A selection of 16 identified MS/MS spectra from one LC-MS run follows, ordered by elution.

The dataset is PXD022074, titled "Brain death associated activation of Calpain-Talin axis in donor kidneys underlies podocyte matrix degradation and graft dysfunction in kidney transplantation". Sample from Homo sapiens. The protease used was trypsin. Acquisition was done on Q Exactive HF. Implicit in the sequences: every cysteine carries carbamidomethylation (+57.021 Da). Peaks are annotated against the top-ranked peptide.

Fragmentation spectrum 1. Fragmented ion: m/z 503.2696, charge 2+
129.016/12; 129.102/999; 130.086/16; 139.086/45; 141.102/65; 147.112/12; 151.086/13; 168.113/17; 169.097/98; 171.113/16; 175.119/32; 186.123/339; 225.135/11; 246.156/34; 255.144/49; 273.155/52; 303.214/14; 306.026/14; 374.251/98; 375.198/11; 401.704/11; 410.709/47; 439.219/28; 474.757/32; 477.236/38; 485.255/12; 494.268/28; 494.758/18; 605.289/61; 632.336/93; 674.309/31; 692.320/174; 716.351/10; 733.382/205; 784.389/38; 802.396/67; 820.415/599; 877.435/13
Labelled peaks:
m/z 147.11: y1
m/z 303.21: y2
m/z 374.25: y3
m/z 632.34: y5
m/z 733.38: y6
m/z 820.42: y7
m/z 410.71: y7(2+)
m/z 474.76: y8(2+)
m/z 186.12: b2
m/z 273.16: b3
m/z 129.10: y1-18
m/z 130.09: y1-17
m/z 716.35: y6-17
m/z 802.40: y7-18
m/z 401.70: y7-18(2+)
m/z 168.11: b2-18
m/z 169.10: b2-17
m/z 255.14: b3-18
m/z 494.27: precursor-18(2+)
m/z 494.76: precursor-17(2+)
Proposed peptides:
1) GKSTEEARK - 99%
Intensity explained: 81% | Bond coverage: 7 of 8 | Protein match: Glucose-6-phosphate isomerase (GPI, P06744) | Order taken from the database: none

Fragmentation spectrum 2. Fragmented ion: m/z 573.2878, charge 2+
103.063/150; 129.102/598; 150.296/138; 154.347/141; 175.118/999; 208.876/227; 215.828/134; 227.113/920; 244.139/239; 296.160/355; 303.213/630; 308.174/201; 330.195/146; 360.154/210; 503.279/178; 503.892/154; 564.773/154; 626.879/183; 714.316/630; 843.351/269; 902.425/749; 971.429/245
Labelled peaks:
m/z 175.12: y1
m/z 303.21: y2
m/z 902.43: y8
m/z 244.14: b2
m/z 714.32: b7
m/z 843.35: b8
m/z 227.11: b2-17
m/z 564.77: precursor-17(2+)
Proposed peptides:
1) SRPNSGDEKR - 90%
Intensity explained: 60% | Bond coverage: 4 of 9 | Protein match: Cytokine-like nuclear factor N-PAC (GLYR1, Q49A26) | Order taken from the database: S1-R2, P3-D7

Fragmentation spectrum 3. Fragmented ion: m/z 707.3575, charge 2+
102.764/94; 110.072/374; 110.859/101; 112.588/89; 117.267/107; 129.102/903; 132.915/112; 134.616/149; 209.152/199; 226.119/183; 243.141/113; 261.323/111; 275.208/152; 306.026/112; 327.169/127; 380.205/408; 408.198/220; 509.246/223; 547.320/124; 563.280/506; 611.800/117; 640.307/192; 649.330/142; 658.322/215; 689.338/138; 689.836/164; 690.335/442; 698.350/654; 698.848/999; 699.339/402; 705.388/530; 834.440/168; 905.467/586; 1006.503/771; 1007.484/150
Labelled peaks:
m/z 275.21: y2
m/z 547.32: y5
m/z 705.39: y7
m/z 905.47: y9
m/z 408.20: b4
m/z 509.25: b5
m/z 563.28: y11-18(2+)
m/z 129.10: a2
m/z 380.21: a4
m/z 698.35: precursor-18(2+)
m/z 698.85: precursor-17(2+)
m/z 110.07: imm. H
Proposed peptides:
1) VGNHTAEGTGTNKK - 90%
Intensity explained: 56% | Bond coverage: 5 of 13 | Protein match: Double-stranded RNA-binding protein Staufen homolog 1 (STAU1, O95793) | Order taken from the database: V1-H4, A6-E7, G8-T9, G10-N12

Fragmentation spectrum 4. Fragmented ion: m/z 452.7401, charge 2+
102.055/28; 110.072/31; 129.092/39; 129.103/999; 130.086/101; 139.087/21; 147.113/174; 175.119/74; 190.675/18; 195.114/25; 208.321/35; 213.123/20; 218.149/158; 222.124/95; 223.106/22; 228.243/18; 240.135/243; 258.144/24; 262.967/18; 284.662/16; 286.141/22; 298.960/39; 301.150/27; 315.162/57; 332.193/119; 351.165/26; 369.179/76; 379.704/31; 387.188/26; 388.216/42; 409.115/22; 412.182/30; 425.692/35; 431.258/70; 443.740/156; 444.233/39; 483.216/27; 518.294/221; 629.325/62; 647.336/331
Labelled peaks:
m/z 147.11: y1
m/z 218.15: y2
m/z 332.19: y3
m/z 431.26: y4
m/z 518.29: y5
m/z 647.34: y6
m/z 388.22: y7(2+)
m/z 258.14: b2
m/z 387.19: b3
m/z 129.10: y1-18
m/z 130.09: y1-17
m/z 315.16: y3-17
m/z 629.33: y6-18
m/z 379.70: y7-17(2+)
m/z 240.14: b2-18
m/z 369.18: b3-18
m/z 102.06: a1
m/z 443.74: precursor-18(2+)
m/z 301.15: internal SVN
Proposed peptides:
1) EKESVNAK - 99%
Intensity explained: 81% | Bond coverage: 7 of 7 | Protein match: Ubiquitin carboxyl-terminal hydrolase 14 (USP14, P54578) | Order taken from the database: none

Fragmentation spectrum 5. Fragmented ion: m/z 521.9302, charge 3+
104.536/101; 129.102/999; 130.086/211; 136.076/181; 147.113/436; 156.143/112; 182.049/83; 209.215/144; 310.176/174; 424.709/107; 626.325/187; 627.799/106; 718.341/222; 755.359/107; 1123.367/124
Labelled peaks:
m/z 147.11: y1
m/z 310.18: y2
m/z 718.34: y12(2+)
m/z 626.33: b5
m/z 755.36: b6
m/z 627.80: b11(2+)
m/z 129.10: y1-18
m/z 130.09: y1-17
m/z 136.08: imm. Y
Proposed peptides:
1) KPREDEKDGQAYK - 90%
Intensity explained: 80% | Bond coverage: 5 of 12 | Protein match: Protein PALS2 (PALS2, Q9NZW5) | Order taken from the database: P2-D5, K7-A11

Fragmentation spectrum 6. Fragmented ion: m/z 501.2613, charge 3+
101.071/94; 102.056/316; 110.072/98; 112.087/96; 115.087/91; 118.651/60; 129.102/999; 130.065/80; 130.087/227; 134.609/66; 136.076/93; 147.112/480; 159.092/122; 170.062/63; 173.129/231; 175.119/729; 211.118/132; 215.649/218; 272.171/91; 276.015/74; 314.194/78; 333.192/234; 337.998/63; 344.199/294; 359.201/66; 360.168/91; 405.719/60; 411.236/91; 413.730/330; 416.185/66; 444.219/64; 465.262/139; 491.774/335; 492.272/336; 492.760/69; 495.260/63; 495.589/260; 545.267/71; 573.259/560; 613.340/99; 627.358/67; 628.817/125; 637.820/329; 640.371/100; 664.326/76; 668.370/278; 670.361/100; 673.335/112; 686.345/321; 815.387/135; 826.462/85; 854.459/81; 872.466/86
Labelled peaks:
m/z 175.12: y1
m/z 215.65: y3(2+)
m/z 344.20: y5(2+)
m/z 465.26: y7(2+)
m/z 637.82: y10(2+)
m/z 444.22: b4
m/z 573.26: b5
m/z 686.35: b6
m/z 815.39: b7
m/z 664.33: b11(2+)
m/z 314.19: y2-17
m/z 670.36: y5-17
m/z 628.82: y10-18(2+)
m/z 211.12: b2-17
m/z 545.27: a5
m/z 495.26: precursor-18(3+)
m/z 495.59: precursor-17(3+)
m/z 101.07: imm. Q
m/z 102.06: imm. E
m/z 112.09: imm. R-17
Proposed peptides:
1) ARESELEQEVRR - 99%
Intensity explained: 44% | Bond coverage: 7 of 11 | Protein match: Rab11 family-interacting protein 3 (RAB11FIP3, O75154) | Order taken from the database: A1-R2, E3-S4, Q8-E9, V10-R11

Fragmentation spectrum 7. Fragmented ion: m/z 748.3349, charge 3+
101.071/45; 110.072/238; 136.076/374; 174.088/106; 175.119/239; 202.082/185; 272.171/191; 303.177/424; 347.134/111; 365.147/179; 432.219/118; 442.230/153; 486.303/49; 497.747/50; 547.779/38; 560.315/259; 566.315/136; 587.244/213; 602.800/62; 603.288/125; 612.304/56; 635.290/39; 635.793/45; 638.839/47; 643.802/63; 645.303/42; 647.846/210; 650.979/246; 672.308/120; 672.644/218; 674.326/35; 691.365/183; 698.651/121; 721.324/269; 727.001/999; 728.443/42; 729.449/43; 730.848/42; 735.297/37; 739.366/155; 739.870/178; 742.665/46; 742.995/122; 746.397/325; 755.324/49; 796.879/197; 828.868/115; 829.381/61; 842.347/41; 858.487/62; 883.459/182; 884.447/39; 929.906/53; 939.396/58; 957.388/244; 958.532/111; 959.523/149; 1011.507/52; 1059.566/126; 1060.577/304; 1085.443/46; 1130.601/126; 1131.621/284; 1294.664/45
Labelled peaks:
m/z 175.12: y1
m/z 303.18: y2
m/z 432.22: y3
m/z 560.32: y4
m/z 746.40: y5
m/z 883.46: y6
m/z 442.23: y6(2+)
m/z 1011.51: y7
m/z 643.80: y9(2+)
m/z 828.87: y13(2+)
m/z 672.31: y16(3+)
m/z 587.24: b5
m/z 755.32: b7
m/z 957.39: b9
m/z 1085.44: b10
m/z 842.35: b14(2+)
m/z 497.75: y7-17(2+)
m/z 635.29: y9-17(2+)
m/z 796.88: y13-64(2+)
m/z 939.40: b9-18
m/z 727.00: precursor-64(3+)
m/z 742.67: precursor-17(3+)
m/z 101.07: imm. Q
m/z 110.07: imm. H
m/z 635.79: y9-17(2+)+i
m/z 672.64: y16(3+)+i
Proposed peptides:
1) [Acetyl]-ADSRDPASDQM[Oxidation]QHWKEQR - 99%
Intensity explained: 49% | Bond coverage: 12 of 17 | Protein match: Catalase (CAT, P04040) | Order taken from the database: A1-D2, S3-D5, P6-A7, S8-D9

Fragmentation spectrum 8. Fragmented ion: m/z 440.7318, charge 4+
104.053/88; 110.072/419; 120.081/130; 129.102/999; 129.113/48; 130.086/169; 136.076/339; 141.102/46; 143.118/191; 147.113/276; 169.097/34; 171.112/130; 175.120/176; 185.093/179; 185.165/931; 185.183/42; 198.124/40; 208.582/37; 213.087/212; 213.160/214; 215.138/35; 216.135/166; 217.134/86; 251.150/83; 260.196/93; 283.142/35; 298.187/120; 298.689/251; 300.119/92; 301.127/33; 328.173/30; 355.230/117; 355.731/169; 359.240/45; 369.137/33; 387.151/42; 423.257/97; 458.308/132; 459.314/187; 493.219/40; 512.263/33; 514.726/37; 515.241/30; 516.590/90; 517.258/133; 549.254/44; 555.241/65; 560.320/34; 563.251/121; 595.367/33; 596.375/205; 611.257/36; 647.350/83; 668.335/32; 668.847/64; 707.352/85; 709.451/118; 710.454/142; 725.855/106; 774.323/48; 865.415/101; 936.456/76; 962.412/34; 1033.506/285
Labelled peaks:
m/z 147.11: y1
m/z 260.20: y2
m/z 423.26: y3
m/z 560.32: y4
m/z 647.35: y5
m/z 865.42: y7
m/z 936.46: y8
m/z 1033.51: y9
m/z 517.26: y9(2+)
m/z 668.34: y12(2+)
m/z 725.86: y13(2+)
m/z 516.59: y14(3+)
m/z 213.16: b2
m/z 512.26: b5
m/z 129.10: y1-18
m/z 130.09: y1-17
m/z 185.17: a2
m/z 141.10: internal PA-28
m/z 169.10: internal PA
m/z 185.09: internal PD-28
m/z 198.12: internal SK-18
m/z 213.09: internal PD
m/z 216.14: internal SK
m/z 300.12: internal PDS
m/z 301.13: internal HY
m/z 387.15: internal PDSS
m/z 515.24: internal PDSSK
m/z 611.26: internal PASMSH
m/z 104.05: imm. M
m/z 110.07: imm. H
m/z 136.08: imm. Y
Proposed peptides:
1) IVPDSSKPASMSHYLK - 99%
Intensity explained: 64% | Bond coverage: 12 of 15 | Protein match: Dimethylaniline monooxygenase [N-oxide-forming] 4 (FMO4, P31512) | Order taken from the database: I1-V2, S6-K7, S10-M11

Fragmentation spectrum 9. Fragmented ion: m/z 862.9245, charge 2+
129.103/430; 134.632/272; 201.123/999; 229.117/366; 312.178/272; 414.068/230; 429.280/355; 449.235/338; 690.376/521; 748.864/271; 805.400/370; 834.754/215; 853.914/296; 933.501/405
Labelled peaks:
m/z 312.18: y2
m/z 449.24: y3
m/z 690.38: y5
m/z 805.40: y6
m/z 933.50: y7
m/z 748.86: y12(2+)
m/z 229.12: b2
m/z 201.12: a2
m/z 853.91: precursor-18(2+)
Proposed peptides:
1) DITDEAFKDQIHHR - 90%
Intensity explained: 72% | Bond coverage: 6 of 13 | Protein match: Formimidoyltransferase-cyclodeaminase (FTCD, O95954) | Order taken from the database: D1-I2, T3-F7, Q10-I11, H13-R14

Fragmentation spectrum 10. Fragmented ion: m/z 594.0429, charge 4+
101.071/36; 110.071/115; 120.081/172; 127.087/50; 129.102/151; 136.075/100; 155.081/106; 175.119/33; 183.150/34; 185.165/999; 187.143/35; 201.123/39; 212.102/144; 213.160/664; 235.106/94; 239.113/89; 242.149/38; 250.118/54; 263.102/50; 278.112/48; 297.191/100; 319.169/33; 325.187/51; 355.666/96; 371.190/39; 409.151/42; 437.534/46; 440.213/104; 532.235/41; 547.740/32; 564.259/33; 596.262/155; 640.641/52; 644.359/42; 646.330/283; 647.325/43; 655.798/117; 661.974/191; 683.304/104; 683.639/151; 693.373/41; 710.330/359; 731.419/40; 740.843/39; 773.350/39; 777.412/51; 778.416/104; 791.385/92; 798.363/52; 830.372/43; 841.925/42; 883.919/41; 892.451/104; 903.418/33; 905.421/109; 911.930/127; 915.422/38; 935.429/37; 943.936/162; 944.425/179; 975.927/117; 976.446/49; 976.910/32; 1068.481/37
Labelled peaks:
m/z 175.12: y1
m/z 319.17: y3
m/z 710.33: y6
m/z 355.67: y6(2+)
m/z 975.93: y17(2+)
m/z 683.30: y18(3+)
m/z 213.16: b2
m/z 646.33: y6-64
m/z 1068.48: y9-64
m/z 185.17: a2
m/z 212.10: internal PGG
m/z 325.19: internal LPGG
m/z 440.21: internal PGGID
m/z 101.07: imm. Q
m/z 110.07: imm. H
m/z 120.08: imm. F
m/z 683.64: y18(3+)+i
Proposed peptides:
1) LVLPGGIDTHTHM[Oxidation]QFPFM[Oxidation]GSR - 90%
Intensity explained: 52% | Bond coverage: 6 of 20 | Protein match: Dihydropyrimidinase (DPYS, Q14117) | Order taken from the database: L1-V2, G5-F15, P16-M18, G19-S20

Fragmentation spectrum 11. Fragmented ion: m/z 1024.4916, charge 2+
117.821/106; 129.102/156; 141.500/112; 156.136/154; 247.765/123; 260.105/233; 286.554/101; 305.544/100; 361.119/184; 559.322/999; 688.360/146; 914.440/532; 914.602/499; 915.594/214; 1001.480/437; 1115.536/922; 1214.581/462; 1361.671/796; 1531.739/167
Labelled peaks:
m/z 559.32: y5
m/z 688.36: y6
m/z 914.44: y8
m/z 1001.48: y9
m/z 1115.54: y10
m/z 1214.58: y11
m/z 1361.67: y12
m/z 260.11: b2
m/z 361.12: internal CEA
Proposed peptides:
1) VCEAGGLFVNSPEEPSLSR - 90%
Intensity explained: 73% | Bond coverage: 8 of 18 | Protein match: Bifunctional epoxide hydrolase 2 (EPHX2, P34913) | Order taken from the database: V1-C2, E3-L7, P12-E13, P15-R19

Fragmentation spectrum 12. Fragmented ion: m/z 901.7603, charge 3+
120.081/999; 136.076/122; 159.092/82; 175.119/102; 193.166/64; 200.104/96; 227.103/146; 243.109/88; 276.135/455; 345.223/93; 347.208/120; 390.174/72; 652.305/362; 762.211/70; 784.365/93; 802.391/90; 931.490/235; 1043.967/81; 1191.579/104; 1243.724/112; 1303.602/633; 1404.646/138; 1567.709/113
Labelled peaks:
m/z 175.12: y1
m/z 345.22: y3
m/z 931.49: y8
m/z 1303.60: y11
m/z 652.31: y11(2+)
m/z 1404.65: y12
m/z 1567.71: y13
m/z 784.37: y13(2+)
m/z 276.14: b3
m/z 243.11: internal QN
m/z 390.17: internal GGQF
m/z 120.08: imm. F
m/z 136.08: imm. Y
m/z 159.09: imm. W
Proposed peptides:
1) AGFVGGQFWSVYTPCDTQNKDAVR - 90%
Intensity explained: 80% | Bond coverage: 7 of 23 | Protein match: Dipeptidase 1 (DPEP1, P16444) | Order taken from the database: A1-F3, V4-V11, P14-D16, T17-D21, A22-V23

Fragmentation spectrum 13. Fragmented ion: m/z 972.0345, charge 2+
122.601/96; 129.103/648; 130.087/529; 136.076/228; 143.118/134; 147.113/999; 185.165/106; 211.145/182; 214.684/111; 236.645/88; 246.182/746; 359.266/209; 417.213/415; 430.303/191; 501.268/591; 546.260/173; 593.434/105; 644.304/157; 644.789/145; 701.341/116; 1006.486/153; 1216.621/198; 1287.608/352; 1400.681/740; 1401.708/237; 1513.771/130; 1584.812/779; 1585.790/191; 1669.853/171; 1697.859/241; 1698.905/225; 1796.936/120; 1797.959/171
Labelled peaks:
m/z 147.11: y1
m/z 246.18: y2
m/z 359.27: y3
m/z 430.30: y4
m/z 546.26: b5
m/z 1287.61: b12
m/z 644.30: b12(2+)
m/z 1400.68: b13
m/z 1513.77: b14
m/z 1584.81: b15
m/z 1796.94: b17
m/z 129.10: y1-18
m/z 130.09: y1-17
m/z 136.08: imm. Y
Proposed peptides:
1) [Gln->pyro-Glu]-QYGITGENVRGELLALVK - 90%
Intensity explained: 62% | Bond coverage: 7 of 17 | Protein match: CDK5 regulatory subunit-associated protein 3 (CDK5RAP3, Q96JB5) | Order taken from the database: Q1-T5, G6-E12

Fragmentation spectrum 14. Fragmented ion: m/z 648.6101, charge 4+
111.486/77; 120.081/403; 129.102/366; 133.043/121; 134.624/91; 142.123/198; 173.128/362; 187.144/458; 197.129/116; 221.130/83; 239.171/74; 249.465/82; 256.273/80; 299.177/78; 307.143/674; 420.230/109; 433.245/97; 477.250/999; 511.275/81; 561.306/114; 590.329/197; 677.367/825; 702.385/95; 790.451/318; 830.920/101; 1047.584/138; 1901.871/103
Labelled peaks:
m/z 307.14: y2
m/z 420.23: y3
m/z 477.25: y4
m/z 590.33: y5
m/z 677.37: y6
m/z 790.45: y7
m/z 1047.58: y10
m/z 433.25: b4
m/z 561.31: b5
m/z 129.10: y1-18
m/z 197.13: b2-18
m/z 187.14: a2
m/z 120.08: imm. F
m/z 133.04: imm. C(cam)
Proposed peptides:
1) LTFAQLKEEVDKAASGLLSIGLCK - 90%
Intensity explained: 77% | Bond coverage: 9 of 23 | Protein match: Medium-chain acyl-CoA ligase ACSF2, mitochondrial (ACSF2, Q96CM8) | Order taken from the database: L1-A4, L6-A14, S15-L17, C23-K24

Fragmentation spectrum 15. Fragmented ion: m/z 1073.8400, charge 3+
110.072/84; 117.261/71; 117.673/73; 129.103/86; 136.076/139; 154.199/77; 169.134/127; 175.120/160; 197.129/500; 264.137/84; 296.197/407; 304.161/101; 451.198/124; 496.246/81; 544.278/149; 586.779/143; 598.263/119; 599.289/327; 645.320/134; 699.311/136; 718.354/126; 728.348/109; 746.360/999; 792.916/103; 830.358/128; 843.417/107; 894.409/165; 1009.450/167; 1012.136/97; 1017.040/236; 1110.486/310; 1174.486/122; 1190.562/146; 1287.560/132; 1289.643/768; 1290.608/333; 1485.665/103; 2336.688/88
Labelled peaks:
m/z 175.12: y1
m/z 304.16: y2
m/z 451.20: y3
m/z 598.26: y4
m/z 699.31: y5
m/z 830.36: y6
m/z 1174.49: y9
m/z 1287.56: y10
m/z 599.29: b6
m/z 746.36: b7
m/z 843.42: b8
m/z 1190.56: b11
m/z 1289.64: b12
m/z 645.32: b12(2+)
m/z 792.92: b15(2+)
m/z 894.41: y7-64
m/z 1110.49: y9-64
m/z 728.35: b7-18
m/z 586.78: b11-18(2+)
m/z 169.13: internal VP-28
m/z 197.13: internal VP
m/z 296.20: internal VPV
m/z 544.28: internal PPSYV
m/z 110.07: imm. H
m/z 136.08: imm. Y
Proposed peptides:
1) HSGGFIFPPSYVPVVMSELTDQMTFM[Oxidation]ER selected as M+1 - 90%
Intensity explained: 78% | Bond coverage: 14 of 27 | Order taken from the database: H1-I6, P9-Y11, P13-V15, M16-E18, T20-Q22

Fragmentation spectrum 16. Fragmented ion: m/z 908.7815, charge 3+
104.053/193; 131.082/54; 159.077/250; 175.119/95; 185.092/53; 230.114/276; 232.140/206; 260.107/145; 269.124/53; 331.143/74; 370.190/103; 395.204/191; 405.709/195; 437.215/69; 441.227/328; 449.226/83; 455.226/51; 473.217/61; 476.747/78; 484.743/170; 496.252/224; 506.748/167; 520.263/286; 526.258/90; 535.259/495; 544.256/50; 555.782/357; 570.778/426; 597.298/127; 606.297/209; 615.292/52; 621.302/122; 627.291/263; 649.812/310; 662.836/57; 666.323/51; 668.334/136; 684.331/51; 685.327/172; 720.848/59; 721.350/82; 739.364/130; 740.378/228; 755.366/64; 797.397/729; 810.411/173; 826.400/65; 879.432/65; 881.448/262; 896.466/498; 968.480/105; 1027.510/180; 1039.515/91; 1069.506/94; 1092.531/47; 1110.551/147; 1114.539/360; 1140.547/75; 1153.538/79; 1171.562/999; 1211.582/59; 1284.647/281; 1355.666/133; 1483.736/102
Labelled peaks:
m/z 175.12: y1
m/z 232.14: y2
m/z 395.20: y3
m/z 496.25: y4
m/z 627.29: y5
m/z 740.38: y6
m/z 797.40: y7
m/z 896.47: y8
m/z 1027.51: y9
m/z 1114.54: y10
m/z 1171.56: y11
m/z 1284.65: y12
m/z 1483.74: y15
m/z 159.08: b2
m/z 230.11: b3
m/z 684.33: b9
m/z 755.37: b10
m/z 826.40: b11
m/z 968.48: b13
m/z 1039.52: b14
m/z 1110.55: b15
m/z 1153.54: y11-18
m/z 666.32: b9-18
m/z 879.43: b12-18
m/z 131.08: a2
m/z 260.11: internal AMG
m/z 269.12: internal PGGG
m/z 331.14: internal AAMG
m/z 455.23: internal PGGGSV
m/z 104.05: imm. M
Proposed peptides:
1) SAAPGGGSVAAAAAAMGAALGSMVGLMTYGR - 99%
Intensity explained: 54% | Bond coverage: 21 of 30 | Protein match: Formimidoyltransferase-cyclodeaminase (FTCD, O95954) | Order taken from the database: S1-A2, P4-V9, G17-A19